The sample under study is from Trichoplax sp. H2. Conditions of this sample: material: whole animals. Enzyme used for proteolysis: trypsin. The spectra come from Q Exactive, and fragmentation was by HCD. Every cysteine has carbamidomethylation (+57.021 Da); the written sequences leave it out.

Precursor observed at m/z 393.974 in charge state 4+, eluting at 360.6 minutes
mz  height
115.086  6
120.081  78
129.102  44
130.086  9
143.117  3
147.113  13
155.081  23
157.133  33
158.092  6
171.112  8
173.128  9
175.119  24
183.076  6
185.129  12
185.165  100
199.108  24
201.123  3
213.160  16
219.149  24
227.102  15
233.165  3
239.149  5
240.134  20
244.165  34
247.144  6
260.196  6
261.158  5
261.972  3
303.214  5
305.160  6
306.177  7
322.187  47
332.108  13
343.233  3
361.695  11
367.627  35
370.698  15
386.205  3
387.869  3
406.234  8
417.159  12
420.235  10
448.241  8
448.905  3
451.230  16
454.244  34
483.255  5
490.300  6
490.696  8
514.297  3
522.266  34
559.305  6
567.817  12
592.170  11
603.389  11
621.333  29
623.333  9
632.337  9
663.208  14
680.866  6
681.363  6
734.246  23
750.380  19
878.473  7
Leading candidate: LVPEKQKEVAEFR 0.99
Modifications: none; Chemical formula: C71H117N19O21; Theoretical neutral mass: 1571.8671 Da; Explained intensity: 53%; Bond coverage: 10 of 12; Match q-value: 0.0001; Order not shown by the fragments: L1-V2, K5-Q6
Peaks accounted for:
120.081,imm F
143.117,int VA-CO
158.092,y1-NH3
171.112,int VA
175.119,y1
185.165,a2
199.108,int PE-CO
213.160,b2
227.102,int PE
305.160,y2-NH3
322.187,y2
386.205,int EKQ
451.230,y3
454.244,y11(3+)
483.255,int PEKQ
514.297,int EKQK
522.266,y4
559.305,y9-NH3(2+)
567.817,y9(2+)
621.333,y5
623.333,y10-H2O(2+)
632.337,y10(2+)
680.866,y11(2+)
681.363,y11(2+) iso1
750.380,y6
878.473,y7